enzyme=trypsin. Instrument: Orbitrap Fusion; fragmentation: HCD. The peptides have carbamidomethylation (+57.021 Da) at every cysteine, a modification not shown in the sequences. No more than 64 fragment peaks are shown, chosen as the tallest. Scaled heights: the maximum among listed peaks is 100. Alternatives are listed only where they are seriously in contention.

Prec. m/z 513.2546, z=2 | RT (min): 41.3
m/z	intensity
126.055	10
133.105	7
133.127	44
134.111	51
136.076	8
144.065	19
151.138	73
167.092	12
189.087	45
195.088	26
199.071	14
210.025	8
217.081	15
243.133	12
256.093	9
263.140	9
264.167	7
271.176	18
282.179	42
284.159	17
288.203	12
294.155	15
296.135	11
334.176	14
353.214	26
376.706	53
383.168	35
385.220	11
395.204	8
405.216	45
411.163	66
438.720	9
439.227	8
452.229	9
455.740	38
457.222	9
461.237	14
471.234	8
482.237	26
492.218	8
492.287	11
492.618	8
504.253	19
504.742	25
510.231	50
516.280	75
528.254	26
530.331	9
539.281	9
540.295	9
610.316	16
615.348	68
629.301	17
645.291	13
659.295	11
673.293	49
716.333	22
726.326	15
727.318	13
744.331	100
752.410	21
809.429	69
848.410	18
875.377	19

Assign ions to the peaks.
y1 151.138, y2 282.179, y3 353.214, y4 516.280, y5 615.348, y6 752.410, y6 2+ 376.706, y7 809.429, y7 2+ 405.216, y8 2+ 455.740, b2 217.081, b4 411.163, b5 510.231, b6 673.293, b7 744.331, b8 875.377, y1-H2O 133.127, y1-NH3 134.111, y2-H2O 264.167, b2-H2O 199.071, b3-H2O 256.093, b5-H2O 492.218, b7-H2O 726.326, a2 189.087, a4 383.168, a5 482.237, a7 716.333, prec-H2O 2+ 504.253, prec-NH3 2+ 504.742, internal-GH-CO 167.092, internal-GH 195.088, internal-VY 263.140, internal-GHV 294.155, internal-TGH 296.135, internal-VYA 334.176, internal-TGHV 395.204, internal-GHVY 457.222, internal-HVYA 471.234, imm Y 136.076

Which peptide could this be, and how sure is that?
DTGHVYAMK(+4)
Probability: 99%

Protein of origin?
Serine/threonine-protein kinase 38 (STK38, Q15208), residues 110 to 118.

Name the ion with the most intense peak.
m/z 744.331 is labelled b7, which refers to the first 7 residues (DTGHVYA), charge 1+.

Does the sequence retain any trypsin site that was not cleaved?
No site was missed.